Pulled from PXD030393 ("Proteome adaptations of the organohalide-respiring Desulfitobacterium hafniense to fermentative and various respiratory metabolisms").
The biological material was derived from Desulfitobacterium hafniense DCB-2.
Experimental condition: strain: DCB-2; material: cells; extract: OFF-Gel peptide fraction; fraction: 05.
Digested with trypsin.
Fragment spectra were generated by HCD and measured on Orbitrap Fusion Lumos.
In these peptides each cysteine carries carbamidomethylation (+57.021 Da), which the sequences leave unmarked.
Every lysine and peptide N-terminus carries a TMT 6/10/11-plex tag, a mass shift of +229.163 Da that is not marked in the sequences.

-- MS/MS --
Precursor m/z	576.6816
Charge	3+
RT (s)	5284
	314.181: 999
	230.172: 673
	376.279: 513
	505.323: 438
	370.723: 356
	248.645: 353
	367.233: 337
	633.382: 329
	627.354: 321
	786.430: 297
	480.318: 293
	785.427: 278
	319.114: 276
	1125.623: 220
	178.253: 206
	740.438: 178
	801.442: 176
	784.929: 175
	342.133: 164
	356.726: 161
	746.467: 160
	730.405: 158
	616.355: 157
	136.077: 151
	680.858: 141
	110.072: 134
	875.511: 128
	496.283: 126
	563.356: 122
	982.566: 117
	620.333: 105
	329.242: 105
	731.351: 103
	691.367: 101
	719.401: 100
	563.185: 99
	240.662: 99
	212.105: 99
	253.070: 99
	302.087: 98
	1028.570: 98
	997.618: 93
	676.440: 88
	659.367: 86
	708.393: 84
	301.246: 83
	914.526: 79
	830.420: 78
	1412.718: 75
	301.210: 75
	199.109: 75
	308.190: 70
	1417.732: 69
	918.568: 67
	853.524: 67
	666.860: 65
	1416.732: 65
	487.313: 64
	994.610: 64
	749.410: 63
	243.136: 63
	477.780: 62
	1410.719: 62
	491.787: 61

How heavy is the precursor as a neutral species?
1727.023 Da, where the mass equals 3 times (m/z − 1.00728).

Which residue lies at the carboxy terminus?
K = lysine.

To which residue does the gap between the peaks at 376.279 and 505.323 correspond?
A gap of 129.044 fits glutamate (E), residue mass 129.043.

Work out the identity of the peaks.
376.279 y1 +K | 505.323 y2 +E | 633.382 y3 +Q | 746.467 y4 +L | 875.511 y5 +E | 367.233 b1 +H | 480.318 b2 +L | 240.662 b2++ | 627.354 b3 +M[Oxidation] | 314.181 b3++ | 740.438 b4 +L | 370.723 b4++ | 853.524 b5 +L | 982.566 b6 +E | 491.787 b6++ | 487.313 y2-H2O | 616.355 y3-NH3 | 308.190 y3-H2O++ | 563.356 b3-CH4SO | 676.440 b4-CH4SO | 918.568 b6-CH4SO | 243.136 internal-LE | 110.072 immonium H | 230.172 whole tag

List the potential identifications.
HLM[Oxidation]LLELQEK
Assignment confidence: 0.99

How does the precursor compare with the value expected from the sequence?
The calculated m/z is 576.6759, so the error is +10.0 ppm.

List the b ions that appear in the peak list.
b1, b2, b3, b4, b5 and b6.